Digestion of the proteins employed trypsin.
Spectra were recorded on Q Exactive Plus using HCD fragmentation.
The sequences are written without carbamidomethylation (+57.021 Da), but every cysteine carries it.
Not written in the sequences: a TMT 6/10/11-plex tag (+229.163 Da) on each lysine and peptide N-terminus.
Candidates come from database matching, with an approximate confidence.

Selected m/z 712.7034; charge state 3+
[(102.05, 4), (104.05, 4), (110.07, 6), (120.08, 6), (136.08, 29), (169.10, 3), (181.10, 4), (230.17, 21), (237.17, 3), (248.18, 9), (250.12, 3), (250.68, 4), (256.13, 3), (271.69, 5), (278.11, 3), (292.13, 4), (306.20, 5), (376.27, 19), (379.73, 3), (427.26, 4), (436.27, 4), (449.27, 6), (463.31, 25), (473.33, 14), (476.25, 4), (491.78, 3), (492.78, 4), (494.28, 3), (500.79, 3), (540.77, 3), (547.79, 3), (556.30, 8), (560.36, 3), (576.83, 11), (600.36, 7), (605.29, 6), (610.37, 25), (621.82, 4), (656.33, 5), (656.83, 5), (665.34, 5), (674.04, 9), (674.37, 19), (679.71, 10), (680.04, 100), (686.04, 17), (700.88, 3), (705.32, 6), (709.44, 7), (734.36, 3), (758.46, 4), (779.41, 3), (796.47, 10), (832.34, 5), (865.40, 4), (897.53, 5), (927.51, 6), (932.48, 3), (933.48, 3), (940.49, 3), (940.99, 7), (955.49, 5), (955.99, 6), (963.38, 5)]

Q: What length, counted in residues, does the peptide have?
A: Length: 13 residues.

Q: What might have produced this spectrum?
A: {"RRS[Phospho]LEEEMSVFSK": "high"}

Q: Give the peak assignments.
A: 102.05 imm E | 104.05 imm M | 120.08 imm F | 230.17 tag ion | 271.69 b2^2 | 306.20 b3-98^2 | 376.27 y1 | 427.26 b5-98^2 | 463.31 y2 | 476.25 b5^2 | 491.78 b6-98^2 | 540.77 b6^2 | 556.30 b7-98^2 | 605.29 b7^2 | 610.37 y3 | 621.82 b8-98^2 | 665.34 b9-98^2 | 680.04 precursor-98^3 | 705.32 b9-18^2 | 709.44 y4 | 796.47 y5 | 927.51 y6 | 933.48 b5-18

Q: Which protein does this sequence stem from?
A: Septin (septin10, Q568B3), residues 386 to 398.